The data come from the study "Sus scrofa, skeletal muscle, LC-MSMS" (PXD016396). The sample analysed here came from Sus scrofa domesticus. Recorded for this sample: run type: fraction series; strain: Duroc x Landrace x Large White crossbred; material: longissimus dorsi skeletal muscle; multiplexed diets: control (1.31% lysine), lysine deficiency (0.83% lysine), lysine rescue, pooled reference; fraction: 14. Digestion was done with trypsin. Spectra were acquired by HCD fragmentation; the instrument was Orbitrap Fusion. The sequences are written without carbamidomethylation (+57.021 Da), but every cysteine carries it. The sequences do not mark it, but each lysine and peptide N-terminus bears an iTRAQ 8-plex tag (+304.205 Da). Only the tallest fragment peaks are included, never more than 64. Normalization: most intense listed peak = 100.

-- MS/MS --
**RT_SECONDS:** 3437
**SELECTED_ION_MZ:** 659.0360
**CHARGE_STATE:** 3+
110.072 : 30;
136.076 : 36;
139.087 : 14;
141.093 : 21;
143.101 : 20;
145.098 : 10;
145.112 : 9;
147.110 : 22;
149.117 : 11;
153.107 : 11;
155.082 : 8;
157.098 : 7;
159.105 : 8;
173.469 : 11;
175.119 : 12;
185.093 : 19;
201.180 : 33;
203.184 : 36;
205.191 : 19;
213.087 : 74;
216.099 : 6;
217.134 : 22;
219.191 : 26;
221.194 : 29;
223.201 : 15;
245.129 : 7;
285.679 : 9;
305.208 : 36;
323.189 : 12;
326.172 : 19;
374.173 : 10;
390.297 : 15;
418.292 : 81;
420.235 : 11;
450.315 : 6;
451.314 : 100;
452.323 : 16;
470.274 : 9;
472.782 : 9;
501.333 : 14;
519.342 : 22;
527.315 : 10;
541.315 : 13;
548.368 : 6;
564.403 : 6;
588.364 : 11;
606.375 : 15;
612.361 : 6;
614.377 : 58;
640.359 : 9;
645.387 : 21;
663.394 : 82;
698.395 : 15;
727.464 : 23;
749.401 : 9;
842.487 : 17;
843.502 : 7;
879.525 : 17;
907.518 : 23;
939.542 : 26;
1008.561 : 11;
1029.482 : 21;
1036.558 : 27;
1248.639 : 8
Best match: ITSGPFEPDLYK
ID confidence: 99%
Molecular formula: C78[13C]14H143N19[15N]2O26 | Calculated monoisotopic mass: 1974.0924 Da | Cleavages seen: 10 of 11 | From protein: Proliferation-associated protein 2G4 (PA2G4, A0A0B8RZA9) | Species: Sus scrofa | Precursor neutral mass: 1974.086 Da
Peaks accounted for: 451.314 -> y(1), 614.377 -> y(2), 727.464 -> y(3), 842.487 -> y(4), 939.542 -> y(5), 470.274 -> y(5)++, 418.292 -> b(1), 519.342 -> b(2), 606.375 -> b(3), 663.394 -> b(4), 907.518 -> b(6), 1036.558 -> b(7), 1248.639 -> b(9), 501.333 -> b(2)-H2O, 588.364 -> b(3)-H2O, 645.387 -> b(4)-H2O, 390.297 -> a(1), 879.525 -> a(6), 1008.561 -> a(7), 155.082 -> int(GP), 185.093 -> int(PD-CO), 213.087 -> int(PD), 217.134 -> int(PF-CO), 245.129 -> int(PF), 326.172 -> int(PDL), 136.076 -> Imm-Y